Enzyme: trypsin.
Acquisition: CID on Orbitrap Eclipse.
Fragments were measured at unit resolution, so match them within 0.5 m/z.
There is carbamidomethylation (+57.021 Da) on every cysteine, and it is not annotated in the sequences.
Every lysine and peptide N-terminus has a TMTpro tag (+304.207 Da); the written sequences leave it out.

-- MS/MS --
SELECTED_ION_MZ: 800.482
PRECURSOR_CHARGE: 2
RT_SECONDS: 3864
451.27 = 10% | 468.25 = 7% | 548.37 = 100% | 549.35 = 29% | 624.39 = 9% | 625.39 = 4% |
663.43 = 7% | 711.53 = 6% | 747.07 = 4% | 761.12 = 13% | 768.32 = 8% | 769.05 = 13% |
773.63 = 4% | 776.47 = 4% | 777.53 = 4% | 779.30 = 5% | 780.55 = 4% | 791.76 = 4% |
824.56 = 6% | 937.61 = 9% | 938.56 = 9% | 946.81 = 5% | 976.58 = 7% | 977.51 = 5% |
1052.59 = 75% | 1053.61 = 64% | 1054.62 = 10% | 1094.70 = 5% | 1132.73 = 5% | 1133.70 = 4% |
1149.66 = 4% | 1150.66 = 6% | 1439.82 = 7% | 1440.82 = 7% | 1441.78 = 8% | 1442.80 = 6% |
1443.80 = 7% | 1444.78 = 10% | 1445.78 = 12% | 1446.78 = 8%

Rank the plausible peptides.
YGVSLIDPK [99%]

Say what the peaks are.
{"451.27": "y1", "468.25": "b1", "548.37": "y2", "549.35": "y2 isotope", "624.39": "b3", "625.39": "b3 isotope", "663.43": "y3", "711.53": "b4", "776.47": "y4", "824.56": "b5", "937.61": "b6", "976.58": "y6", "977.51": "y6 isotope", "1052.59": "b7", "1053.61": "b7 isotope", "1132.73": "y8", "1133.70": "y8 isotope", "1149.66": "b8"}

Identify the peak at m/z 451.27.
At m/z 451.27: y1, corresponding to the last residue (K), charge 1+.

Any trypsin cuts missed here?
None were missed.

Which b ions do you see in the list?
b1, b3, b4, b5, b6, b7 and b8.

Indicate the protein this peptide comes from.
Unconventional myosin-VIIa (MYO7A, Q13402), residues 2136 to 2144.